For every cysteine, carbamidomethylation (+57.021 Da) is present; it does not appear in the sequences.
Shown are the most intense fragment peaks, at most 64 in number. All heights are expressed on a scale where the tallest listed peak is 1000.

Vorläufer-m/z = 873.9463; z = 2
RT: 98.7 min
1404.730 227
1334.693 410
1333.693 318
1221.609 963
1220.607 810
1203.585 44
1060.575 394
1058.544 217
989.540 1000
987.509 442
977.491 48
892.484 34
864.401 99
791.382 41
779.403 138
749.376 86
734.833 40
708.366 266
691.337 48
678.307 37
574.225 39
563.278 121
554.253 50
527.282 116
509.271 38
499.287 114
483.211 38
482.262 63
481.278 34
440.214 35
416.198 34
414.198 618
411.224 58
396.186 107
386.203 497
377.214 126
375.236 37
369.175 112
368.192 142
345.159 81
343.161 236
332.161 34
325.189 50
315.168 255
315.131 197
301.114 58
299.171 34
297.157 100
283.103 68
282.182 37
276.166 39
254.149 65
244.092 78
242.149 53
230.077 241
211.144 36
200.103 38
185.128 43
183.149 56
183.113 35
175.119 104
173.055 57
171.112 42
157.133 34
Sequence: N[Deamidated]GGIAICAPIAPYATTR - 0.98
Modifications: deamidation on N1; Molecular formula: C76H123N21O24S; Mass error: +0.6 ppm; Matched intensity: 76%; Backbone bonds with an ion: 13 of 16; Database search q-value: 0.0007; Source protein: Adenylyl-sulfate kinase (sat, Q5LV02); Protein's organism: Ruegeria pomeroyi; Observed mass: 1745.878 Da; Stretches of unproven order: N1-G2, P12-A14
Fragment ions: 157.133 is internal IA-CO; 171.112 is internal GI; 173.055 is b2; 175.119 is y1; 183.149 is internal PI-CO; 185.128 is internal IA; 211.144 is internal PI; 230.077 is b3; 242.149 is internal GIA; 276.166 is y2; 282.182 is internal API; 299.171 is internal GGIA; 315.168 is a4; 332.161 is internal APY; 343.161 is b4; 345.159 is internal AIC; 377.214 is y3; 386.203 is a5; 396.186 is b5-H2O; 414.198 is b5; 416.198 is internal AICA; 499.287 is a6; 509.271 is b6-H2O; 527.282 is b6; 691.337 is y6-NH3; 708.366 is y6; 779.403 is y7; 892.484 is y8; 989.540 is y9; 1060.575 is y10; 1203.585 is y11-NH3; 1220.607 is y11; 1221.609 is y11 iso1; 1333.693 is y12; 1334.693 is y12 iso1; 1404.730 is y13

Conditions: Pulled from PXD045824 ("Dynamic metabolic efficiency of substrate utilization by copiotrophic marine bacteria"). The study covers Alteromonas macleodii and Ruegeria pomeroyi DSS-3. Recorded for this sample: strain: DSS-3; material: cells; medium: acetate. The peptides result from digestion with trypsin. Instrument for these spectra: Orbitrap Fusion.